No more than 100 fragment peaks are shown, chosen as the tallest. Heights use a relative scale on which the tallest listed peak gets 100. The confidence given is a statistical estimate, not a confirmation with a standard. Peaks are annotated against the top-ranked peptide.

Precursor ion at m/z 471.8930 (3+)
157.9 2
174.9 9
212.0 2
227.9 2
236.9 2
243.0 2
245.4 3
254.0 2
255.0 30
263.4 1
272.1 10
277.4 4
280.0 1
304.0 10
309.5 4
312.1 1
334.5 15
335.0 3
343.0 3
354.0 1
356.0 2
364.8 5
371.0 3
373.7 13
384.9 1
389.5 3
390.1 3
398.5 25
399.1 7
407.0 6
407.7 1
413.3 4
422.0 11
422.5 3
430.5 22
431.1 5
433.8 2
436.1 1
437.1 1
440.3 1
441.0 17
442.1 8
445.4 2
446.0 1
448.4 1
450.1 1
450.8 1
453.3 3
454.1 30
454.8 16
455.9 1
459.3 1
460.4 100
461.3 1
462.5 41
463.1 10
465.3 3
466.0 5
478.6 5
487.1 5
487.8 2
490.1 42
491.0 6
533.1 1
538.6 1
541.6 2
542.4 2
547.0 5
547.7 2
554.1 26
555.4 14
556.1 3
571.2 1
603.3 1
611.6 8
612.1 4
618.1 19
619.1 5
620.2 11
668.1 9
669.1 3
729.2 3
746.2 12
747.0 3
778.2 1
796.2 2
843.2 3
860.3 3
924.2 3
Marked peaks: y(1) (174.9); y(5) (618.1); y(5)++ (309.5); y(7) (860.3); y(7)++ (430.5); b(2) (304.0); b(4) (554.1); b(6)++ (398.5); b(7)++ (463.1); b(10)++ (620.2); b(7)-H2O++ (454.1); y(5) isotope (619.1)
Proposed peptides:
* (+42.01)-M(+15.99)NYSEIESKVR	strong
Mods: acetylation on the N-terminus and oxidation on M1; Formula: C59H96N16O22S; Monoisotopic mass: 1412.6606 Da; Matched intensity: 26%; Bond coverage: 5 of 10; Protein match: Clathrin interactor 1 (CLINT1, Q14677); Protein positions: 19-29; Species: Homo sapiens; Precursor neutral mass: 1412.657 Da

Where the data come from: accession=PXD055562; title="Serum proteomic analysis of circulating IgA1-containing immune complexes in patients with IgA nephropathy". The sample was sourced from Homo sapiens. Cleaved with trypsin. Mass spectrometer used: LTQ Orbitrap Velos. MS2 resolution: low (0.5 m/z tolerance).